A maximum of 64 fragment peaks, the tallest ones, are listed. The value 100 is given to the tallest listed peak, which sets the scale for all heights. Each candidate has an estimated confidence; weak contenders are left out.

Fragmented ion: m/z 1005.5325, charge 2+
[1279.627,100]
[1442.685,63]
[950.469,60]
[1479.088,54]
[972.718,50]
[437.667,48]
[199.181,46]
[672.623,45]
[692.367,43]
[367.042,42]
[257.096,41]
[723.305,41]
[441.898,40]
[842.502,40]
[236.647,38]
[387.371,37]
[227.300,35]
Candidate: ILIDLYDTLADQFINSR [low]
Neutral mass: 2009.050 Da
Annotation:
199.181  a2+
950.469  y8+
1279.627  y11+
1442.685  y12+

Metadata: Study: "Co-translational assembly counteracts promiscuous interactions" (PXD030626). Material from Saccharomyces cerevisiae was analysed. The study asks whether structural motifs in yeast nucleoporins drive co-translational assembly of nuclear pore subcomplexes. Quantitative mass spectrometry of StrepII-tagged Nsp1 pull-downs compared complex composition between Nup57 wild-type and Nup57 mutant strains (alpha-beta domain deletion and CCS1 chimeras with Nup82). Sample details: material: affinity pull-down eluate. The digest was prepared with trypsin. MS/MS acquired on Orbitrap Fusion Lumos. Fragment peaks have been charge-reduced to 1+ wherever their charge could be determined.